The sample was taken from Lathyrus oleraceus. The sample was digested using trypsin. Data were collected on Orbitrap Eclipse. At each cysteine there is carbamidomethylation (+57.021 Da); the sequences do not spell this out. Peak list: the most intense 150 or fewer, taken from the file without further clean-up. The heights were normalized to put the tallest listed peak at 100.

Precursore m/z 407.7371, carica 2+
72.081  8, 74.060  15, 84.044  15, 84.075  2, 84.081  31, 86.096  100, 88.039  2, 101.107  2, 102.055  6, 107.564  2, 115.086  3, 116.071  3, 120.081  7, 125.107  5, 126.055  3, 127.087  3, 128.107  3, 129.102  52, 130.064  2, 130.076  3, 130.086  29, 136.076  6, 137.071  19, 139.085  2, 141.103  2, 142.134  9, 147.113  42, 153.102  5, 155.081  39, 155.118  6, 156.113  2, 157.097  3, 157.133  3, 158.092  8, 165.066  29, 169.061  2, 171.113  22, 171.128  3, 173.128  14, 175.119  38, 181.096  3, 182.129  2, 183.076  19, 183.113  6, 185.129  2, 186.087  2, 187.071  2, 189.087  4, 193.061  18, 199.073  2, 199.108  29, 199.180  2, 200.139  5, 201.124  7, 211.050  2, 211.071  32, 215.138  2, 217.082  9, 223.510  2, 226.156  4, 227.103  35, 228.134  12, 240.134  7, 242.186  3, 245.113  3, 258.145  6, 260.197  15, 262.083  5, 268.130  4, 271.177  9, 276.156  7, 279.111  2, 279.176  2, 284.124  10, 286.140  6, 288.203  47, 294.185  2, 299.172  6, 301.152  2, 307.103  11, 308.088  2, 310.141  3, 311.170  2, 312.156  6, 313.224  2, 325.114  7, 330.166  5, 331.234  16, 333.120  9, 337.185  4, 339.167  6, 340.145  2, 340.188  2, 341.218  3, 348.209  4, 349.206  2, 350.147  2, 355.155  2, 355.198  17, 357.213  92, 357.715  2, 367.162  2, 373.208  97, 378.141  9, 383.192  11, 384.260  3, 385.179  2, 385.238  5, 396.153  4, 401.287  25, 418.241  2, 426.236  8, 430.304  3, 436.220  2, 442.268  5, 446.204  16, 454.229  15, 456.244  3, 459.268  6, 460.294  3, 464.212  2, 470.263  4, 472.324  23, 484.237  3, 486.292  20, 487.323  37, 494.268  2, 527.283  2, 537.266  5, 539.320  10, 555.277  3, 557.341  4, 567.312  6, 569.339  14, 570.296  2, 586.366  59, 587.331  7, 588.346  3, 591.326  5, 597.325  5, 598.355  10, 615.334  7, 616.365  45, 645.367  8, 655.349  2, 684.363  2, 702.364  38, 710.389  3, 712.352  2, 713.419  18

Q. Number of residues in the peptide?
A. Its length is 8 residues.

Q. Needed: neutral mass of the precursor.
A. That works out to 813.460 Da: (m/z − 1.00728) × 2.

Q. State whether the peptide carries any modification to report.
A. Modifications to report: none.

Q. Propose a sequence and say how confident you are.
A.
* TPEGVALK 99%

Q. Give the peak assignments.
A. imm V (72.081), a1 (74.060), imm E-18 (84.044), imm K-17 (84.081), imm L/I (86.096), imm K (101.107), imm E (102.055), y1-18 (129.102), y1-17 (130.086), y1 (147.113), a2 (171.113), b2-18 (181.096), b2 (199.108), internal GVA (228.134), y2-18 (242.186), y2 (260.197), internal EGV-18 (268.130), internal PEG (284.124), internal EGV (286.140), b3-18 (310.141), y3-18 (313.224), y3 (331.234), internal GVAL (341.218), y7-18^2 (348.209), y7^2 (357.213), y7^2 13C (357.715), b4-18 (367.162), internal PEGV (383.192), y4 (430.304), internal PEGVA (454.229), a5 (456.244), b5 (484.237), y5 (487.323), a6 (527.283), b6-18 (537.266), b6 (555.277), internal PEGVAL (567.312), y6-18 (598.355), y6 (616.365), y7 (713.419)
Probably mixed in: LSELPEK/2 at m/z 408.23, with b2 (201.124), y2 (276.156), b3 (330.166), y3 (373.208), y4 (486.292), y5 (615.334), y6 (702.364)